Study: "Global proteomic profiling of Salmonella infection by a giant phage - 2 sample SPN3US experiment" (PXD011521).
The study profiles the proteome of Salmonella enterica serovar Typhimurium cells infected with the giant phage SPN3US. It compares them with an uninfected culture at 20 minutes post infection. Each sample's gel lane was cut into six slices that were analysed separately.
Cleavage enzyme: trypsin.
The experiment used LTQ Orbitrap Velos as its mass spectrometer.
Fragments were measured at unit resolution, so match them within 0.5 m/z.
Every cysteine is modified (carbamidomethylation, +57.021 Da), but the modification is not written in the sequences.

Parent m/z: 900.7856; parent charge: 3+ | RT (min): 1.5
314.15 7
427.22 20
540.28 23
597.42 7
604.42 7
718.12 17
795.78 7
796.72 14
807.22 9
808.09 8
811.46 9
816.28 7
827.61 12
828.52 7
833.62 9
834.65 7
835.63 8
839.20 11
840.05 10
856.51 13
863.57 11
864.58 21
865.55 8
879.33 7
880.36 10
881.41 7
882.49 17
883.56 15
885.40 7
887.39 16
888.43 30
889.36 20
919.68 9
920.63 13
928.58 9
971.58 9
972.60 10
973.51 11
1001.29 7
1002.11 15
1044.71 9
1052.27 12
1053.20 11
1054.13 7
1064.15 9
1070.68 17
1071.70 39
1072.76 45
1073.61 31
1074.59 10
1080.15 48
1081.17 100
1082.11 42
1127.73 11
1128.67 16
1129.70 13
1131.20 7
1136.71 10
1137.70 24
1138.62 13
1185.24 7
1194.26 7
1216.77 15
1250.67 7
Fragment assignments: 1072.76 y20²⁺, 864.58 b16²⁺, 718.12 y13²⁺, 1070.68 y10 or b20²⁺, 856.51 y16²⁺, 920.63 y17²⁺, 973.51 y9, 1064.15 y20-H2O²⁺, 971.58 b9-H2O, 1044.71 y19²⁺, 1250.67 y23²⁺, 816.28 b15²⁺, 604.42 y11²⁺
Potential peptides:
- SIELLGTM(ox)QGGYNIHPLIDALDDAK | 0.90
Modifications: oxidation on M8; Chemical formula: C118H190N30O40S; Share of listed intensity explained: 19%; Bonds covered: 9 of 24; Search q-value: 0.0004; Observed mass: 2699.335 Da